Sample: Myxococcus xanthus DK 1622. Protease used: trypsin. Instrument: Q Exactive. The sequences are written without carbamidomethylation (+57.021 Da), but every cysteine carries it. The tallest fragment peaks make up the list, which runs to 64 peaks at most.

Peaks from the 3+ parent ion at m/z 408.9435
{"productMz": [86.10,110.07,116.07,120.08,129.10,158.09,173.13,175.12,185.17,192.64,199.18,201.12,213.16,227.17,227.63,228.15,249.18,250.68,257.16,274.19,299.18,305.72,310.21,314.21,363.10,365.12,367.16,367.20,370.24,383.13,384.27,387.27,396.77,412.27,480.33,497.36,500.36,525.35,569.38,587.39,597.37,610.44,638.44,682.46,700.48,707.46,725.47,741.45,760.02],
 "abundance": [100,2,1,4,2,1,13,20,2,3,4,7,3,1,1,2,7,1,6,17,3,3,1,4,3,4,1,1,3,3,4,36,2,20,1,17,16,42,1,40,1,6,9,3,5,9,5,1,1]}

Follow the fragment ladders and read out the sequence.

Precursor m/z = 408.9435, charge = 3+, neutral mass = 1223.809 Da.

With water plus a proton (19.018) as the starting point, the y ladder from the C-terminus reads:
y1 175.12: +156.10 = R
y2 274.19: +99.07 = V
y3 387.27: +113.08 = L/I
y4 500.36: +113.09 = L/I
y5 587.39: +87.03 = S
y6 700.48: +113.09 = L/I
Last y -> MH+ (whole peptide): 524.34 = a gap (residues unknown)

b fragments, read from the N-terminus, starting with one proton (1.007):
b2 228.15: +227.14 = a gap (could be A + R, or L/I + N, or Q + V, in either order)
b3 299.18: +71.03 = A
b4 412.27: +113.09 = L/I
b5 525.35: +113.08 = L/I
b6 638.44: +113.09 = L/I
b7 725.47: +87.03 = S

Sequence with mass gaps: [227.14 Da]ALLLSLLVR. Mass does not tell L from I, so L stands for either.

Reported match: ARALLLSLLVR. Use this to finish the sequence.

227.14 Da is AR, whose residues add up to 227.138.
The whole peptide comes to 1223.808 Da, against 1223.809 measured.

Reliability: 0.99
Ion assignments:
86.10 imm L/I
525.35 b_5
587.39 y_5
387.27 y_3
412.27 b_4
175.12 y_1
274.19 y_2
497.36 a_5
500.36 y_4
173.13 LS-CO internal
707.46 b_7-H2O
638.44 b_6
201.12 LS internal
257.16 y_2-NH3
610.44 a_6
700.48 y_6
725.47 b_7
384.27 a_4
199.18 LL-CO internal
314.21 LLS internal
682.46 y_6-H2O
299.18 b_3
370.24 y_3-NH3
213.16 LV internal
228.15 b_2
185.17 LV-CO internal
158.09 y_1-NH3
227.17 LL internal
569.38 y_5-H2O
250.68 y_4²⁺